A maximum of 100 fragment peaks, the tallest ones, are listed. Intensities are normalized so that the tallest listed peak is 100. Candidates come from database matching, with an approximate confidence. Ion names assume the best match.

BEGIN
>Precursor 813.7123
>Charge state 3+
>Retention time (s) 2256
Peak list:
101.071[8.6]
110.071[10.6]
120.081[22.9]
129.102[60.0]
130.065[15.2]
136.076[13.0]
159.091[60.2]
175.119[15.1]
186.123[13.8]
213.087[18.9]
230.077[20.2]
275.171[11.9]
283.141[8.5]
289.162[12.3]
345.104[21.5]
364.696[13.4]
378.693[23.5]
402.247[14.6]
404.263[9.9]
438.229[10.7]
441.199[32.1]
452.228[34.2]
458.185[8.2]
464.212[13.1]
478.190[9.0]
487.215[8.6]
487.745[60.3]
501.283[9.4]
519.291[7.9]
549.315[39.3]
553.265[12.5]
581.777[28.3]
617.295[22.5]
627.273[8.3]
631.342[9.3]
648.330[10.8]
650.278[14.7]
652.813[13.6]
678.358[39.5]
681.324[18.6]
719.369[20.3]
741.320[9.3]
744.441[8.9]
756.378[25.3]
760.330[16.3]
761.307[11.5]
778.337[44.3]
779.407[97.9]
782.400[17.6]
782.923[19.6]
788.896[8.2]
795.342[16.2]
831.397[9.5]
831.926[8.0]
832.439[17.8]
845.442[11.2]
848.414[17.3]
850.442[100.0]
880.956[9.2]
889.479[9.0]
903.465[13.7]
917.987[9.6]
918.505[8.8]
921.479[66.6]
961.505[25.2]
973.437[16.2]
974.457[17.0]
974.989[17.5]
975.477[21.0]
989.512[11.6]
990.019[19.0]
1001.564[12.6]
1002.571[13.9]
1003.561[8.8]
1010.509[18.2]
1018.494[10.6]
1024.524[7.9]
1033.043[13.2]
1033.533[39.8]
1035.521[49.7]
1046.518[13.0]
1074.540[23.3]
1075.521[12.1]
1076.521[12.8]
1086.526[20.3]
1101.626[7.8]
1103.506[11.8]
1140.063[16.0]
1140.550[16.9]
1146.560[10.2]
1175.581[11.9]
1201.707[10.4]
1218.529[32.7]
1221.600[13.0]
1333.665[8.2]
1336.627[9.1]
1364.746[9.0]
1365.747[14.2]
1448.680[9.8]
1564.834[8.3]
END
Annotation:
  175.119 y1
  289.162 y2
  402.247 y3
  549.315 y4
  678.358 y5
  779.407 y6
  850.442 y7
  921.479 y8
  1035.521 y9
  1221.600 y10
  1336.627 y11
  831.397 y14++
  464.212 b4
  650.278 b6
  778.337 b7
  1103.506 b10
  1218.529 b11
  795.342 b14++
  832.439 y7-H2O
  903.465 y8-H2O
  1018.494 y9-NH3
  283.141 b3-H2O
  760.330 b7-H2O
  761.307 b7-NH3
  186.123 int GK
  213.087 int PD
  441.199 int PDLD
  478.190 int YGEQ
  627.273 int PDLDW
  741.320 int PDLDWN
  101.071 Imm-Q
  120.081 Imm-F
  136.076 Imm-Y
  159.091 Imm-W
Call: DGKYGEQPDLDWNAATEFINR
Certainty: secure, 99%
Alternatives: nothing close
PTMs: none | Elemental formula: C107H155N29O37 | Mass error: +0.5 ppm | Matched intensity: 45% | Cleavages seen: 14 of 20 | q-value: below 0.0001 | Measured neutral mass: 2438.115 Da | Stretches of unproven order: D1-Y4, G5-E6, P8-L10
Another precursor seems to contribute: NDDLQGKVCLVSGSGNVAQYTVEKLNELGAK, charge 4, m/z 813.17; its peaks: b2 230.077, y3 275.171, b3 345.104, b4 458.185, y6 631.342, b9 973.437, y9 1001.564, b10 1086.526, y12 1364.746

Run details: Sample from Akkermansia muciniphila ATCC BAA-835. The protease here was trypsin. Fragmentation: HCD; instrument: Orbitrap Exploris 480.